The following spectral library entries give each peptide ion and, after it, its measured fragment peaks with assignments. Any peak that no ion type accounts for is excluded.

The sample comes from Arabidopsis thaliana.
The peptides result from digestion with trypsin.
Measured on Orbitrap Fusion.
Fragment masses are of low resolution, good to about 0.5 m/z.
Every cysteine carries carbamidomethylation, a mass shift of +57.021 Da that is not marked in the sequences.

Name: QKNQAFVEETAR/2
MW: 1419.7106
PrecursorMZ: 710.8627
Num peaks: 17
239.1 14 b2-H2O
240.2 28 b2-NH3
371.2 25 b3
605.5 28 y5
702.1 100 precursor-H2O^2
704.5 28 y6
705.5 16 y6 M+1
851.4 60 y7
852.4 25 y7 M+1
922.5 47 y8
923.5 32 y8 M+1
1033.6 16 y9-NH3
1050.5 44 y9
1051.6 26 y9 M+1
1147.6 18 y10-NH3 or a10
1164.7 80 y10
1165.7 63 y10 M+1
Match probability: 99%